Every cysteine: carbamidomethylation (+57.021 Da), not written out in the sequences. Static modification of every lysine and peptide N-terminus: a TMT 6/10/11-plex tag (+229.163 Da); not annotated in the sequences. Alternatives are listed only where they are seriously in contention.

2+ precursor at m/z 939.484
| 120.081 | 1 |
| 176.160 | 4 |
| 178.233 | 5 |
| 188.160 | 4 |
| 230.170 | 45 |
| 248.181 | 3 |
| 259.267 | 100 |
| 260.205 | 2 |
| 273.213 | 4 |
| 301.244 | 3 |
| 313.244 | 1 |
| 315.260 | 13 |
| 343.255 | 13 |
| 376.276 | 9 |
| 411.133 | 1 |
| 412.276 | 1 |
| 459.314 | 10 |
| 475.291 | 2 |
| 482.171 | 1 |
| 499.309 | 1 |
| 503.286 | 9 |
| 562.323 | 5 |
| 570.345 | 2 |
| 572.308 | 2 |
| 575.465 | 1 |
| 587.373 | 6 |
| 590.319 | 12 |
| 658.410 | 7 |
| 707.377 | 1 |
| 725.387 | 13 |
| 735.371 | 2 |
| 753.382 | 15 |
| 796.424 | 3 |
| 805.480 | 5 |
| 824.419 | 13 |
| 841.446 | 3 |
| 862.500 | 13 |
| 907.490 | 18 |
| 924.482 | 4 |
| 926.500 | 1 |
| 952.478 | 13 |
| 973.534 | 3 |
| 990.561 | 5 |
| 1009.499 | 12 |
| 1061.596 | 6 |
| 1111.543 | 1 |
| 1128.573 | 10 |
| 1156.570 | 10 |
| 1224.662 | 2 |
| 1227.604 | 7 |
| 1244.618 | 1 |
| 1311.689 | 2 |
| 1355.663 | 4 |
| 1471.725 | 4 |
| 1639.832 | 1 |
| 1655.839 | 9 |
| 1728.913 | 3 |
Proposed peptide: ICSYAQGFAQM(ox)K (0.99)
Molecular formula: C77[13C]8H134N18[15N]2O23S2
Intensity explained: 66%
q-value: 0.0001
Species: Bacillus subtilis
Precursor neutral mass: 1876.953 Da
Peak annotations:
376.276	y1 +K
926.500	y6
343.255	b1 +I
503.286	b2 +C
590.319	b3 +S
753.382	b4 +Y
824.419	b5 +A
952.478	b6 +Q
1009.499	b7 +G
1156.570	b8 +F
1227.604	b9 +A
1355.663	b10 +Q
459.314	y2-CH4SO
587.373	y3-CH4SO
658.410	y4-CH4SO
805.480	y5-CH4SO
862.500	y6-CH4SO
990.561	y7-CH4SO
1061.596	y8-CH4SO
1224.662	y9-CH4SO
1311.689	y10-CH4SO
1471.725	y11-CH4SO
572.308	b3-H2O
735.371	b4-H2O
315.260	a1
475.291	a2
562.323	a3
725.387	a4
796.424	a5
924.482	a6
1128.573	a8
907.490	prec-CH4SO²⁺
411.133	CSY internal
482.171	CSYA internal
120.081	Imm-F
230.170	cleaved tag

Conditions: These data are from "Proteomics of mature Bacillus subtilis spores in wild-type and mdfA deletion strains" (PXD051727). The sample originates from Bacillus subtilis PY79. Digest: trypsin. The instrument was Orbitrap Fusion.